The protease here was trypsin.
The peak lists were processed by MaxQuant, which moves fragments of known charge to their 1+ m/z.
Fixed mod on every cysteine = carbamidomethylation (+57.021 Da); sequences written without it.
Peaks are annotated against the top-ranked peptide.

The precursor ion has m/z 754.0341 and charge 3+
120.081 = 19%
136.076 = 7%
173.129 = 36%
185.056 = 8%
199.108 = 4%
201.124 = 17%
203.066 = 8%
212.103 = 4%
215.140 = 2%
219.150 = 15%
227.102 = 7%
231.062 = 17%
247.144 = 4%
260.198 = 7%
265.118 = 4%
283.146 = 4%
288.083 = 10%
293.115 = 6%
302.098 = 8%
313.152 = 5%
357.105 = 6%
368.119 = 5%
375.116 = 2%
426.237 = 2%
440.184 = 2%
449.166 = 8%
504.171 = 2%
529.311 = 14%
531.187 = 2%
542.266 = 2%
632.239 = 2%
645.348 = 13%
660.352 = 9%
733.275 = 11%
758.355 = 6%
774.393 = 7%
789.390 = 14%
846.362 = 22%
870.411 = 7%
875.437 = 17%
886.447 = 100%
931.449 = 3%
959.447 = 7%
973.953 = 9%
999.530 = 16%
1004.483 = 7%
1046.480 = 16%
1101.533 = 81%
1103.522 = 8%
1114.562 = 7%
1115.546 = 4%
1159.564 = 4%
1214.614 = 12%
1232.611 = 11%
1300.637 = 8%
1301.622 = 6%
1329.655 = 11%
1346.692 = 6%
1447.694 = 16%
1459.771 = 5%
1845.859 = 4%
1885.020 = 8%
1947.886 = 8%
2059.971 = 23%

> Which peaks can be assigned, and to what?
  136.076 immonium Y
  173.129 a_2+
  201.124 b_2+
  368.119 int. DHD
  531.187 int. YDHD
  542.266 y_9-H2O++
  645.348 y_5+
  774.393 y_6+
  875.437 y_7+
  931.449 b_8+
  973.953 y_16++
  1004.483 y_8+
  1046.480 b_9+
  1101.533 y_9+
  1159.564 b_10+
  1214.614 y_10+
  1329.655 y_11+
  1845.859 y_15+
  2059.971 y_17+

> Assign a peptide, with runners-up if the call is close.
SIITTYDHDIPETEGNWLR
Match confidence: 99%
Other contenders: none found

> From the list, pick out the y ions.
y5, y6, y7, y8, y9, y10, y11, y15, y16 and y17.